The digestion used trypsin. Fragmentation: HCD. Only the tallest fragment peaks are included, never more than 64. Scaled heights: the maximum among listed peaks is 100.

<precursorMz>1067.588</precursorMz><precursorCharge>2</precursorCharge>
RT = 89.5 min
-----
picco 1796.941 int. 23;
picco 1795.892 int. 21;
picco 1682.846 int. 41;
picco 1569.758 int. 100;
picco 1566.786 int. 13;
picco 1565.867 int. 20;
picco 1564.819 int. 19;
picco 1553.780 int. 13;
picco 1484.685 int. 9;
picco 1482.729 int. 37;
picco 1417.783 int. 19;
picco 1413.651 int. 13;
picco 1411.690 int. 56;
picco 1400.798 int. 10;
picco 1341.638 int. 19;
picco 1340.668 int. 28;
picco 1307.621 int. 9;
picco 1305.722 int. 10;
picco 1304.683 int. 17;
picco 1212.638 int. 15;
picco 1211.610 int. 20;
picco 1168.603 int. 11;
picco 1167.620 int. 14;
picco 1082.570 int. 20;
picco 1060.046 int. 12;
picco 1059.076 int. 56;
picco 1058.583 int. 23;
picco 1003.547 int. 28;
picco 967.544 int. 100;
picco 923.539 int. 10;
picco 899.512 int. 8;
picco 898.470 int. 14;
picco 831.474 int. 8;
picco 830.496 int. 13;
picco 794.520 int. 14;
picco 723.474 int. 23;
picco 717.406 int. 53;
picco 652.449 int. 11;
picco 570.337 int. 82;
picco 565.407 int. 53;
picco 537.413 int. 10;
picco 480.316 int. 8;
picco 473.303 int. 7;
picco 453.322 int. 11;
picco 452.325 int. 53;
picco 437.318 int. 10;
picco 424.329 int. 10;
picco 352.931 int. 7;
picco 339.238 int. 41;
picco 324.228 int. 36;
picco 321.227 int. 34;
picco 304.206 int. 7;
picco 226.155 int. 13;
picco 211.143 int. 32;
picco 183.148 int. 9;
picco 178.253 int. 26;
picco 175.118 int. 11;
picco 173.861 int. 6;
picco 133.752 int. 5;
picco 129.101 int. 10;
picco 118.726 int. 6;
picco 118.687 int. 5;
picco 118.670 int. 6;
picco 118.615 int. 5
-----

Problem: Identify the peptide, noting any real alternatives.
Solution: KPILISAAEEDHIFPANLR
Estimated confidence: almost certain, 99%

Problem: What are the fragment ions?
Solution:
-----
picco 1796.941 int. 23 ?;
picco 1795.892 int. 21 ?;
picco 1682.846 int. 41 y15;
picco 1569.758 int. 100 y14;
picco 1566.786 int. 13 ?;
picco 1565.867 int. 20 ?;
picco 1564.819 int. 19 b14;
picco 1553.780 int. 13 ?;
picco 1484.685 int. 9 ?;
picco 1482.729 int. 37 y13;
picco 1417.783 int. 19 b13;
picco 1413.651 int. 13 ?;
picco 1411.690 int. 56 y12;
picco 1400.798 int. 10 ?;
picco 1341.638 int. 19 ?;
picco 1340.668 int. 28 y11;
picco 1307.621 int. 9 ?;
picco 1305.722 int. 10 ?;
picco 1304.683 int. 17 b12;
picco 1212.638 int. 15 ?;
picco 1211.610 int. 20 y10;
picco 1168.603 int. 11 ?;
picco 1167.620 int. 14 b11;
picco 1082.570 int. 20 y9;
picco 1060.046 int. 12 ?;
picco 1059.076 int. 56 precursor-NH3++;
picco 1058.583 int. 23 precursor-H2O++;
picco 1003.547 int. 28 y18++;
picco 967.544 int. 100 y8;
picco 923.539 int. 10 b9;
picco 899.512 int. 8 ?;
picco 898.470 int. 14 y16++;
picco 831.474 int. 8 ?;
picco 830.496 int. 13 y7;
picco 794.520 int. 14 b8;
picco 723.474 int. 23 b7;
picco 717.406 int. 53 y6;
picco 652.449 int. 11 b6;
picco 570.337 int. 82 y5;
picco 565.407 int. 53 b5;
picco 537.413 int. 10 a5;
picco 480.316 int. 8 ?;
picco 473.303 int. 7 ?;
picco 453.322 int. 11 ?;
picco 452.325 int. 53 b4;
picco 437.318 int. 10 ?;
picco 424.329 int. 10 a4;
picco 352.931 int. 7 ?;
picco 339.238 int. 41 b3;
picco 324.228 int. 36 int. PIL;
picco 321.227 int. 34 b3-H2O;
picco 304.206 int. 7 ?;
picco 226.155 int. 13 b2;
picco 211.143 int. 32 int. PI;
picco 183.148 int. 9 int. PI-CO;
picco 178.253 int. 26 ?;
picco 175.118 int. 11 y1;
picco 173.861 int. 6 ?;
picco 133.752 int. 5 ?;
picco 129.101 int. 10 ?;
picco 118.726 int. 6 ?;
picco 118.687 int. 5 ?;
picco 118.670 int. 6 ?;
picco 118.615 int. 5 ?
-----

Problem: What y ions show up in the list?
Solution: y1, y5, y6, y7, y8, y9, y10, y11, y12, y13, y14, y15, y16 and y18.

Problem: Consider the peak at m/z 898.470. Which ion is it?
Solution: The signal at m/z 898.470 corresponds to y16++, namely the last 16 residues (LISAAEEDHIFPANLR), charge 2+.